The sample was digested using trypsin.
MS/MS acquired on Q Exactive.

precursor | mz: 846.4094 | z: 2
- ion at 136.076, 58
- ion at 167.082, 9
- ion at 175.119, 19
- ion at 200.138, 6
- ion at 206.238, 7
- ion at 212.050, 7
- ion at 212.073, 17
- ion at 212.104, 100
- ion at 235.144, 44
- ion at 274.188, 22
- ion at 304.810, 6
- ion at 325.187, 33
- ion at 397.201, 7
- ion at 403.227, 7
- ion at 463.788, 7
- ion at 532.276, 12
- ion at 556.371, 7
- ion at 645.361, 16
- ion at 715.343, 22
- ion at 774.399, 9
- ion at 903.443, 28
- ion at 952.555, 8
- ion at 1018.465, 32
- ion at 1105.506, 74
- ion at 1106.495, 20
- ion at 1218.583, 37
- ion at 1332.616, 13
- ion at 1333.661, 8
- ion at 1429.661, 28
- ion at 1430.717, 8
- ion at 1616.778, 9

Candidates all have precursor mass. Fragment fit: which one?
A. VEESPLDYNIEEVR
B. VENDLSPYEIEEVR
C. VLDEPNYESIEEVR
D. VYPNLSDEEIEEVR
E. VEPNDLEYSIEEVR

D; VYPNLSDEEIEEVR.

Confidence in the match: confident
Annotation: 136.076 is imm Y, 175.119 is y1+, 212.104 is internal PN, 235.144 is a2+, 274.188 is y2+, 325.187 is internal PNL, 403.227 is y3+, 532.276 is y4+, 645.361 is y5+, 715.343 is y12++, 774.399 is y6+, 903.443 is y7+, 1018.465 is y8+, 1105.506 is y9+, 1218.583 is y10+, 1332.616 is y11+, 1429.661 is y12+